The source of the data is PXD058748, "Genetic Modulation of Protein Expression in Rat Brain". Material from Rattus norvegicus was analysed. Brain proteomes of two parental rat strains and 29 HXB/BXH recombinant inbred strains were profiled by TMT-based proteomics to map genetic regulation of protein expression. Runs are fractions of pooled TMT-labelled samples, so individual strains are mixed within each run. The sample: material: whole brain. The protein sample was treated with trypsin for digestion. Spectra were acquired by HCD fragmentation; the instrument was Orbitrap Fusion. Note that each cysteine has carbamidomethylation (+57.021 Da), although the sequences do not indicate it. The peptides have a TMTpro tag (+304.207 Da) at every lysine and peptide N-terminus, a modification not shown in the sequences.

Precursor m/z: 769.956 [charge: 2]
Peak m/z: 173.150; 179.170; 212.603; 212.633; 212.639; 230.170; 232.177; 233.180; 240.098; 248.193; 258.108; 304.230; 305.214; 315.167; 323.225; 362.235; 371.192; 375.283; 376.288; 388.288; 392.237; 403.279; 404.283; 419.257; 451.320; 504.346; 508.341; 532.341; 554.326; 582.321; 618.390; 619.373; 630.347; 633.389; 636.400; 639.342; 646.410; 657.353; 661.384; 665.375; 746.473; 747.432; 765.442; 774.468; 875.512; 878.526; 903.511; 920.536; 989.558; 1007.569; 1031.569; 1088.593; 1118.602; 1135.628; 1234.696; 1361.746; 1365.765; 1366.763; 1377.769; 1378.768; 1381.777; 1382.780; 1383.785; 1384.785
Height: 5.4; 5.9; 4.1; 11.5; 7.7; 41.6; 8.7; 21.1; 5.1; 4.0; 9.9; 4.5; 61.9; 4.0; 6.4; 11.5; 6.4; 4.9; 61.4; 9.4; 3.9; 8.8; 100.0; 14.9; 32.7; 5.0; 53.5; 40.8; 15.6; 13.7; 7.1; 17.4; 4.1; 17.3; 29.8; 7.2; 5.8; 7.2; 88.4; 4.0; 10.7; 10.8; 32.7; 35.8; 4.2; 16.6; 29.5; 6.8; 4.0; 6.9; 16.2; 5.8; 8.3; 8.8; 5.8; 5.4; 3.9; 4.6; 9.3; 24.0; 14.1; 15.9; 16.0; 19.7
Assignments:
451.320: y1 +K
508.341: y2 +G
636.400: y3 +Q
765.442: y4 +E
878.526: y5 +I
1007.569: y6 +E
1135.628: y7 +Q
404.283: b1 +V
532.341: b2 +Q
661.384: b3 +E
774.468: b4 +I
903.511: b5 +E
1031.569: b6 +Q
1088.593: b7 +G
618.390: y3-H2O
619.373: y3-NH3
747.432: y4-H2O
989.558: y6-H2O
1118.602: y7-NH3
376.288: a1
504.346: a2
633.389: a3
746.473: a4
875.512: a5
240.098: internal QE-H2O
258.108: internal QE
371.192: internal QEI
305.214: whole tag
Assignment: VQEIEQGK
Estimated probability: 99%
Competing matches: none
Elemental formula: C55[13C]14H117N13[15N]4O21; Matched intensity: 67%